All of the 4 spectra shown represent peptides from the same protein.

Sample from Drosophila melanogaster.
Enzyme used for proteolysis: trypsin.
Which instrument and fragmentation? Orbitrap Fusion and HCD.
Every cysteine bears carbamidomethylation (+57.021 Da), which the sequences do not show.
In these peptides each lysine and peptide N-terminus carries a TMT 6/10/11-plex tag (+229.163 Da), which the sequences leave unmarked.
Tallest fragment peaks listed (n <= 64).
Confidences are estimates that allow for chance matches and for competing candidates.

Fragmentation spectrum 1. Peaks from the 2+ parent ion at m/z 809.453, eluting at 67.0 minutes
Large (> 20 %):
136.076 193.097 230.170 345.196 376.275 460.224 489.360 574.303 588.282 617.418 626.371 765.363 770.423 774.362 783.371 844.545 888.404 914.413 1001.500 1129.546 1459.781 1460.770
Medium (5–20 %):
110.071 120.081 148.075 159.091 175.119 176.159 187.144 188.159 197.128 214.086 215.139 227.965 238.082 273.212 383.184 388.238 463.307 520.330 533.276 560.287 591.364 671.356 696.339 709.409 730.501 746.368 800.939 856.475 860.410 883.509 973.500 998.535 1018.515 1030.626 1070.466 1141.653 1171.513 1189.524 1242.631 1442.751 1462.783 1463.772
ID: DDQWNLQIK (0.99)
Identified fragments: imm W at 159.091, cleaved tag at 230.170, b1 at 345.196, y1 at 376.275, b2 at 460.224, y2 at 489.360, a3 at 560.287, b3 at 588.282, y3 at 617.418, y4 at 730.501, a4 at 746.368, b4 at 774.362, precursor-NH3^2 at 800.939, y5 at 844.545, a5 at 860.410, b5 at 888.404, y6 at 1030.626, b7 at 1129.546, y7-NH3 at 1141.653, b8 at 1242.631

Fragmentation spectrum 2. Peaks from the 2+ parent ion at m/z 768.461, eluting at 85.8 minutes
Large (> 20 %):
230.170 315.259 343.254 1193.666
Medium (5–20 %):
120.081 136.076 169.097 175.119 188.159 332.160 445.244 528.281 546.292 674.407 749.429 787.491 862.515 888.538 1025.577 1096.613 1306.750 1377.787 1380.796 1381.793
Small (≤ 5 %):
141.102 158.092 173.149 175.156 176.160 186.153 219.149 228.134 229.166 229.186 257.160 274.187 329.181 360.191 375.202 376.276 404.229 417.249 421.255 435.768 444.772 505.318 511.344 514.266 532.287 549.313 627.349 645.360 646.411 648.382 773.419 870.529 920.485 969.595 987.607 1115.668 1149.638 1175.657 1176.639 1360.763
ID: LPAYLTVQFVR (0.99)
Identified fragments: imm F at 120.081, imm Y at 136.076, internal PA-CO at 141.102, y1-NH3 at 158.092, internal PA at 169.097, y1 at 175.119, internal VQ at 228.134, cleaved tag at 230.170, y2-NH3 at 257.160, y2 at 274.187, a1 at 315.259, internal TVQ at 329.181, internal PAY at 332.160, b1 at 343.254, internal VQF at 375.202, y3-NH3 at 404.229, y3 at 421.255, internal PAYL at 445.244, b3 at 511.344, y4-NH3 at 532.287, internal PAYLT at 546.292, y4 at 549.313, internal PAYLTV at 645.360, a4 at 646.411, y5 at 648.382, b4 at 674.407, y6 at 749.429, b5 at 787.491, y7 at 862.515, b6-H2O at 870.529, b6 at 888.538, b7-H2O at 969.595, b7 at 987.607, y8 at 1025.577, y9 at 1096.613, b8 at 1115.668, y10-H2O at 1175.657, y10-NH3 at 1176.639, y10 at 1193.666

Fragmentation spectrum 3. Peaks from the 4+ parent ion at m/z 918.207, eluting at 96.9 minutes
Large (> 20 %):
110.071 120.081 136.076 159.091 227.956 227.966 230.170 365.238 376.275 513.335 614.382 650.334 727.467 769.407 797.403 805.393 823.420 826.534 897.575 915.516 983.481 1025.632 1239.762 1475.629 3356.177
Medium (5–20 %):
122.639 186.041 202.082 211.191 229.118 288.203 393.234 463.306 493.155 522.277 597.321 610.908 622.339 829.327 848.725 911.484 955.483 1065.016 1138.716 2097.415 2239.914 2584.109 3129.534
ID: YEQFWFDDDLGSNNSGYYTLQAVLTHK (0.99)
Identified fragments: imm H at 110.071, imm F at 120.081, imm Y at 136.076, imm W at 159.091, internal SN at 202.082, internal DL at 229.118, cleaved tag at 230.170, a1 at 365.238, y1 at 376.275, b1 at 393.234, internal FDDD at 493.155, y2 at 513.335, b2 at 522.277, y3 at 614.382, a3 at 622.339, b3 at 650.334, y4 at 727.467, a4 at 769.407, b4 at 797.403, y5 at 826.534, y6 at 897.575, a5 at 955.483, b5 at 983.481, y7 at 1025.632, y8 at 1138.716, y9 at 1239.762, b9 at 1475.629

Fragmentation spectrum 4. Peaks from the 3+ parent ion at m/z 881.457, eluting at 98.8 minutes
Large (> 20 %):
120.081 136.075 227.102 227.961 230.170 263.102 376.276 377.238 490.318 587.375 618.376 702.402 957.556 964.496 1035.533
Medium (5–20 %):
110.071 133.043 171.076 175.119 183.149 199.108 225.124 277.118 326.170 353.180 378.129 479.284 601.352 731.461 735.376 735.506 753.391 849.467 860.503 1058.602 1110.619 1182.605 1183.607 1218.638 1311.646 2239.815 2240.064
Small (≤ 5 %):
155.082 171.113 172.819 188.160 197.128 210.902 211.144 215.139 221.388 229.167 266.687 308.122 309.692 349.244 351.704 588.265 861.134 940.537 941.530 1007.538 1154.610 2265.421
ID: FPIDFDAFELCTPELQNK (0.99)
Identified fragments: imm F at 120.081, imm C(cam) at 133.043, internal TP-CO at 171.113, internal PI-CO at 183.149, internal TP at 199.108, internal PI at 211.144, internal PE at 227.102, cleaved tag at 230.170, internal DF at 263.102, internal FE at 277.118, y3^2 at 309.692, internal PID at 326.170, a1 at 349.244, y1 at 376.276, b1 at 377.238, internal DFD at 378.129, y6^2 at 479.284, y2 at 490.318, b3 at 587.375, internal PIDFD at 588.265, y3-NH3 at 601.352, y3 at 618.376, b4 at 702.402, y4 at 731.461, b5 at 849.467, y5 at 860.503, y6-NH3 at 940.537, y6 at 957.556, b6 at 964.496, a7 at 1007.538, b7 at 1035.533, y7 at 1058.602, a8 at 1154.610, b8 at 1182.605, b8 13C at 1183.607, y8 at 1218.638, b9 at 1311.646

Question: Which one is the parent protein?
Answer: Ubiquitin carboxyl-terminal hydrolase (Usp14, Q9VKZ8).

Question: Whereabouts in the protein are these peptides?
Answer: DDQWNLQIK (55-63), LPAYLTVQFVR (307-317), FPIDFDAFELCTPELQNK (336-353), YEQFWFDDDLGSNNSGYYTLQAVLTHK (388-414).

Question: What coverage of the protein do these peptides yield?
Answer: 14% of the sequence (65 out of 475 residues).